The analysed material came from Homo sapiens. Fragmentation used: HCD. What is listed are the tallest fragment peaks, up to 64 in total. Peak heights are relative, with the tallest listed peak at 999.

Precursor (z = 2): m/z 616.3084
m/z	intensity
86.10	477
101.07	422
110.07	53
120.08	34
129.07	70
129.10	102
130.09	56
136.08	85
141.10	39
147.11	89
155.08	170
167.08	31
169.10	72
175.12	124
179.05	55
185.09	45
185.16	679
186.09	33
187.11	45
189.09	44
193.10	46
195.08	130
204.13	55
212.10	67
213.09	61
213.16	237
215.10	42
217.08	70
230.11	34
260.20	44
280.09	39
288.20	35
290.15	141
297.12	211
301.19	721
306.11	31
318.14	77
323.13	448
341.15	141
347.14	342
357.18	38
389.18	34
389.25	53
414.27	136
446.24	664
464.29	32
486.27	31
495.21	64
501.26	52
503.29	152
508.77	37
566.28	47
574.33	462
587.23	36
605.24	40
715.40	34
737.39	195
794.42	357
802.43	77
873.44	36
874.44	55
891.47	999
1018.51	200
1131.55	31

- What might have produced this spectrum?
  [-17.0265]-QTQPGYANTLR
Confidence in the match: confident

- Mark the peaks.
  * 891.47 = y(8)
* 446.24 = y(8)++
* 86.10 = L/I immonium
* 574.33 = y(5)
* 323.13 = b(3)-H2O
* 101.07 = Q immonium
* 794.42 = y(7)
* 737.39 = y(6)
* 155.08 = internal PG
* 503.29 = y(4)
* 341.15 = b(3)
* 195.08 = b(2)-H2O
* 175.12 = y(1)
* 136.08 = Y immonium
* 318.14 = internal PGY
* 212.10 = internal TQ-H2O
* 495.21 = b(5)
* 213.09 = b(2)
* 874.44 = y(8)-NH3
* 389.25 = y(3)
* 501.26 = y(9)-H2O++
* 185.09 = a(2)
* 288.20 = y(2)
* 230.11 = internal TQ
* 186.09 = internal AN
* 486.27 = y(4)-NH3